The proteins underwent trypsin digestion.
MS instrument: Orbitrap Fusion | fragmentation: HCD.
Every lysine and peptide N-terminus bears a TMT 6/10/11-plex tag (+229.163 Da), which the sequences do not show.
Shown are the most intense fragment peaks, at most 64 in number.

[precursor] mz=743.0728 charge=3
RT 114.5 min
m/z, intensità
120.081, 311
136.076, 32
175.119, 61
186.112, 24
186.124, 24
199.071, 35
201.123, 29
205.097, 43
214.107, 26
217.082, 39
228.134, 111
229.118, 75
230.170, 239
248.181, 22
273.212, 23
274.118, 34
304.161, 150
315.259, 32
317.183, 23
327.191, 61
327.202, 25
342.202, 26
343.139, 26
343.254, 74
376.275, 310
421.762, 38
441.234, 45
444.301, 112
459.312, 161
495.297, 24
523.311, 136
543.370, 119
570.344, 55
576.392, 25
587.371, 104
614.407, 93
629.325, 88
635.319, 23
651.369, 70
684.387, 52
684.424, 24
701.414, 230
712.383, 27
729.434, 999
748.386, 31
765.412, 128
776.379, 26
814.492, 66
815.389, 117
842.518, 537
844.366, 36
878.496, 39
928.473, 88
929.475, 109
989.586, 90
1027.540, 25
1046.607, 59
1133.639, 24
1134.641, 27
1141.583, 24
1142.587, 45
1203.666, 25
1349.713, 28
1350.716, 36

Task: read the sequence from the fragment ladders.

The precursor at m/z 743.0728, charge 3+, has a neutral mass of 2226.197 Da.

y series (read from the C-terminus; start 19.018, water plus a proton):
y1 376.275: +357.257 = K(+229.16)
y2 523.311: +147.036 = M(+15.99)
y3 651.369: +128.058 = Q
y4 765.412: +114.043 = N
y5 878.496: +113.084 = L/I
Beyond the last y ion, up to the whole peptide (MH+): 1348.71 = residues left unassigned

The b series goes from the N-terminus, and its starting value is a proton (1.007):
b1 343.254: +342.247 = L/I with the terminal +229.16
b2 444.301: +101.047 = T
b3 543.370: +99.069 = V
b4 614.407: +71.037 = A
b5 729.434: +115.027 = D
b6 842.518: +113.084 = L/I
b7 989.586: +147.068 = F
b8 1046.607: +57.021 = G
b9 1133.639: +87.032 = S
b11 1349.713: +216.074 = possibly C + L/I, or D + T, or E + S (order not shown)

Putting the steps together: LTVADLFGS[gap 216.074]LNQM(ox)K. This is not a full sequence. Leu and Ile weigh the same, so both are written L.

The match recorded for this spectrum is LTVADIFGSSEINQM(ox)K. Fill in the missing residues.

- SE: calculated 216.075, observed 216.074
Calculated mass 2226.197 Da; observed 2226.197 Da.

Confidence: almost certain, 99%
Fragment ions:
120.081  immonium F
199.071  int. SE-H2O
201.123  int. TV
205.097  int. FG
217.082  int. SE
228.134  int. IN
229.118  int. DI
230.170  cleaved tag
315.259  a1
343.254  b1
376.275  y1
444.301  b2
459.312  y2-CH4SO
523.311  y2
543.370  b3
587.371  y3-CH4SO
614.407  b4
651.369  y3
701.414  y4-CH4SO
729.434  b5
748.386  y4-NH3
765.412  y4
814.492  y5-CH4SO
842.518  b6
878.496  y5
989.586  b7
1046.607  b8
1133.639  b9
1134.641  b9 13C
1349.713  b11
1350.716  b11 13C